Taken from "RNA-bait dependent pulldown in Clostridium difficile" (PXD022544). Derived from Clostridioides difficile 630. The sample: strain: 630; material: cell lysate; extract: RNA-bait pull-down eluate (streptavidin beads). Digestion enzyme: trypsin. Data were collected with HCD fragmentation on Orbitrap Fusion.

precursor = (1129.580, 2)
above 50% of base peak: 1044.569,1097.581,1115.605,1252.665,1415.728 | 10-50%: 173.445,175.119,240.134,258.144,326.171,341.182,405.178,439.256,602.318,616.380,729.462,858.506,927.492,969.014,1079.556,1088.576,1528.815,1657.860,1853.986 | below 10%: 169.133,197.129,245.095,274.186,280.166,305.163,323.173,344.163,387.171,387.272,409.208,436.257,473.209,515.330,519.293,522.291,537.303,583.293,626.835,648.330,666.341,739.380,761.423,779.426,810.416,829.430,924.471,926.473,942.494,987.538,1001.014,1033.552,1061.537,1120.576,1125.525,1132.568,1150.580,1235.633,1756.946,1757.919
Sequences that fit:
* EKM(ox)PVELYHAGEEITQLVR: 99%
Mods: oxidation on M3
Calculated mass: 2257.1413 Da
Protein: Polyribonucleotide nucleotidyltransferase (pnp, Q18BI4)
Species: Clostridioides difficile
Precursor neutral mass: 2257.145 Da
Order not fixed by the main ion series: E1-K2, P4-V5
Peak annotations: 175.119 y1 | 274.186 y2 | 387.272 y3 | 515.330 y4 | 616.380 y5 | 729.462 y6 | 858.506 y7 | 987.538 y8 | 1044.569 y9 | 1115.605 y10 | 1252.665 y11 | 626.835 y11^2 | 1415.728 y12 | 1528.815 y13 | 1657.860 y14 | 829.430 y14^2 | 1853.986 y16 | 927.492 y16^2 | 1001.014 y17^2 | 258.144 b2 | 405.178 b3 | 1235.633 y11-17 | 969.014 y17-64^2 | 240.134 b2-18 | 341.182 b3-64 | 387.171 b3-18 | 537.303 b5-64 | 583.293 b5-18 | 666.341 b6-64 | 779.426 b7-64 | 942.494 b8-64 | 1079.556 b9-64 | 1097.581 p-64^2 | 1120.576 p-18^2 | 169.133 internal-PV-28 | 197.129 internal-PV | 245.095 internal-M(ox)P | 326.171 internal-PVE | 344.163 internal-M(ox)PV | 439.256 internal-PVEL | 473.209 internal-M(ox)PVE | 602.318 internal-PVELY | 739.380 internal-PVELYH